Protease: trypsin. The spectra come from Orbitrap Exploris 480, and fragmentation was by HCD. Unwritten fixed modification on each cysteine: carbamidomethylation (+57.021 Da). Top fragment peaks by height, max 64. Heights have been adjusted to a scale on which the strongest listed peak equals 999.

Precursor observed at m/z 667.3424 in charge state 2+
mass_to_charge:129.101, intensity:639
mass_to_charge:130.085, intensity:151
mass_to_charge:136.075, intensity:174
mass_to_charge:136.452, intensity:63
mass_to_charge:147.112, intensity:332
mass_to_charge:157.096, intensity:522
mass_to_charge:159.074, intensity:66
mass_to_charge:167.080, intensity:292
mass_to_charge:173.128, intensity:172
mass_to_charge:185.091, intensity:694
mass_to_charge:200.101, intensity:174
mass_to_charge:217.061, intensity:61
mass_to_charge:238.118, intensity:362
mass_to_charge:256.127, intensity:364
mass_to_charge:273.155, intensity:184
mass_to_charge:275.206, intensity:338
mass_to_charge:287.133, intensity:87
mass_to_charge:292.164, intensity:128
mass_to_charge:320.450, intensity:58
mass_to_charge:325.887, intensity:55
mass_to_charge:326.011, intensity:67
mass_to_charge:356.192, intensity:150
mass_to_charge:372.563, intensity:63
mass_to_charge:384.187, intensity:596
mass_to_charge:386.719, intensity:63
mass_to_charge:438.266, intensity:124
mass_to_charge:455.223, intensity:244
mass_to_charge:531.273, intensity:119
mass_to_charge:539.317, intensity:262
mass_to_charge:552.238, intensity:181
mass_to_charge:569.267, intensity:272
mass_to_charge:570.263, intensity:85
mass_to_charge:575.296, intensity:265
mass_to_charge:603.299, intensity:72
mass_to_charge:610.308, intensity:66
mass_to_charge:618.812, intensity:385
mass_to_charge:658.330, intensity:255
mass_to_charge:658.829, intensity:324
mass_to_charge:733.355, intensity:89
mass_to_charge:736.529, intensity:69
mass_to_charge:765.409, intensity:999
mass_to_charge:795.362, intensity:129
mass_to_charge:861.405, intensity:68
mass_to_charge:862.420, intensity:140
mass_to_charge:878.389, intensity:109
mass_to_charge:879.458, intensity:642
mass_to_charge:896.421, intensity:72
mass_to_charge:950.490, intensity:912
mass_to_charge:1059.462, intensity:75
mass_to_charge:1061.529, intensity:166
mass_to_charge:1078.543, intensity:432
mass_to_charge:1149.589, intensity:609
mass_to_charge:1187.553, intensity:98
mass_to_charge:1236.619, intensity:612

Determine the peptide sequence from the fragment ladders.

Precursor m/z 667.3424 at 2+ works out to 1332.670 Da neutral mass.

The y series goes from the C-terminus, and its starting value is water plus a proton (19.018):
y1 147.112: +128.094 = K
y2 275.206: +128.094 = K
y3 438.266: +163.060 = Y
y4 539.317: +101.051 = T
y6 765.409: +226.092 = possibly E + P (order not shown)
y7 879.458: +114.049 = N
y8 950.490: +71.032 = A
y9 1078.543: +128.053 = Q
y10 1149.589: +71.046 = A
y11 1236.619: +87.030 = S
Delta (MH+ - last y): 97.06 = P

b series from the N-terminal end, starting value H+ (1.007):
b2 185.091: +184.084 = possibly P + S (order not shown)
b3 256.127: +71.036 = A
b4 384.187: +128.060 = Q
b5 455.223: +71.036 = A
b6 569.267: +114.044 = N
b8 795.362: +226.095 = possibly E + P (order not shown)
b9 896.421: +101.059 = T
Beyond the last b ion, up to the whole peptide (MH+, less water): 419.25 = an open gap

Sequence with mass gaps: PSAQAN(226.095 Da)TYKK.

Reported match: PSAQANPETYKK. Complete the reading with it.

Gap 226.095 -> PE (226.095)
Peptide mass: 1332.667 Da (calculated).

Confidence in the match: almost certain
Peak annotations: y1-H2O+ (129.101); y1-NH3+ (130.085); imm. Y (136.075); y1+ (147.112); a2+ (157.096); internal SA (159.074); b2-H2O+ (167.080); b2+ (185.091); internal AQ (200.101); b3-H2O+ (238.118); b3+ (256.127); y2+ (275.206); internal SAQ (287.133); internal YK (292.164); a4+ (356.192); b4+ (384.187); y3+ (438.266); b5+ (455.223); y9-NH3++ (531.273); y4+ (539.317); b6-NH3+ (552.238); b6+ (569.267); y10++ (575.296); y11-NH3++ (610.308); y11++ (618.812); precursor-H2O++ (658.330); precursor-NH3++ (658.829); y6+ (765.409); b8+ (795.362); y7-NH3+ (862.420); b9-H2O+ (878.389); y7+ (879.458); b9+ (896.421); y8+ (950.490); b10+ (1059.462); y9-NH3+ (1061.529); y9+ (1078.543); y10+ (1149.589); b11+ (1187.553); y11+ (1236.619)